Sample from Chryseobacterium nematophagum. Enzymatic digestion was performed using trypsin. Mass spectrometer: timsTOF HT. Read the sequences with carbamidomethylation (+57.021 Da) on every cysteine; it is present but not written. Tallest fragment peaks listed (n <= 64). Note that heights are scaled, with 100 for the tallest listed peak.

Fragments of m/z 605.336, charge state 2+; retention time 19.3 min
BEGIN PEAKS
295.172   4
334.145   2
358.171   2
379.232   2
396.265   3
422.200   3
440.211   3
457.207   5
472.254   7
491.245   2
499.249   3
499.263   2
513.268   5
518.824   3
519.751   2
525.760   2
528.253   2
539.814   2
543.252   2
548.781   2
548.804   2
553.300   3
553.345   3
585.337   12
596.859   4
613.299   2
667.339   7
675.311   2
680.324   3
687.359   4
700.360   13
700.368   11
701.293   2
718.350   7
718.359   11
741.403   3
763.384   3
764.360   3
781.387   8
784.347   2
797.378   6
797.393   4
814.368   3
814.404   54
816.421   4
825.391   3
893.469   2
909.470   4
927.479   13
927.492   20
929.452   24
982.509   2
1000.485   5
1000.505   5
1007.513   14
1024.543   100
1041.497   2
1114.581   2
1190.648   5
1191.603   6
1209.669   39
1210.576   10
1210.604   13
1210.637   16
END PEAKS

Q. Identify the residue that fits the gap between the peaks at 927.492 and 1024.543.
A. The observed gap, 97.051, agrees with the residue mass of proline (P), 97.053.

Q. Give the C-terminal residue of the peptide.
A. K, lysine.

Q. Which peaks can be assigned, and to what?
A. b4-NH3 = 379.232, b4 = 396.265, int(NDLN) = 457.207, y4 = 472.254, int(PINDL) = 553.300, y5 = 585.337, int(PINDLN) = 667.339, y6 = 700.360, y7-NH3 = 797.378, y7 = 814.404, y8-H2O = 909.470, y8 = 927.492, y9-NH3 = 1007.513, y9 = 1024.543, precursor = 1209.669

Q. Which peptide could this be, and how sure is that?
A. GKPINDLNNPK
How sure: confident, 99%
Close rivals: nothing close

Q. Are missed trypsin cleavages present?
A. The peptide contains none.